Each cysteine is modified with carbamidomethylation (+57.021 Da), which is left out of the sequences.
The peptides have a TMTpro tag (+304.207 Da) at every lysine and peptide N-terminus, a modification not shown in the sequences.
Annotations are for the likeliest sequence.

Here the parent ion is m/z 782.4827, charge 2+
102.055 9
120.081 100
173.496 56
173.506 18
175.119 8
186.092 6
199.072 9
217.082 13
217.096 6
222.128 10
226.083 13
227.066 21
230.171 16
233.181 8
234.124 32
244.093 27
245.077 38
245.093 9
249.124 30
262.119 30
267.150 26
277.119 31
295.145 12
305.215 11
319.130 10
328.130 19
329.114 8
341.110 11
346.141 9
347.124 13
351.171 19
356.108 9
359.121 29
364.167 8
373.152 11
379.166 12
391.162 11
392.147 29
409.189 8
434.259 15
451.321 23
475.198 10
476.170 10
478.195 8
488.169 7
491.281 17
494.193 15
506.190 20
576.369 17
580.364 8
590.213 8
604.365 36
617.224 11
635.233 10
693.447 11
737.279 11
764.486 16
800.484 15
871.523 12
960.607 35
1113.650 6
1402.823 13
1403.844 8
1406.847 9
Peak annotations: 102.055 (imm(E)), 305.215 (whole tag), 434.259 (b1), 451.321 (y1), 491.281 (b2), 576.369 (a3), 580.364 (y2), 604.365 (b3), 693.447 (y3), 764.486 (y4), 800.484 (b5), 871.523 (b6), 960.607 (y6), 1113.650 (b8)
Ranking:
  EGLPVALEK, probability 99%
Formula: C59[13C]14H124N12[15N]4O20
Calculated mass: 1562.9529 Da
Error: -1.3 ppm
Bond coverage: 7 of 8
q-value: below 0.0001
Protein match: RNA transcription, translation and transport factor protein (RTRAF, Q9CQE8)
Location: 177-185
Neutral mass: 1562.951 Da
Order not shown by the fragments: P4-V5

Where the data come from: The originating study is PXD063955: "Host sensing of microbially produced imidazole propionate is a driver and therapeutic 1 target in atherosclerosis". The sample under study is from Mus musculus. Digestion was done with trypsin. These are HCD spectra acquired on Orbitrap Fusion.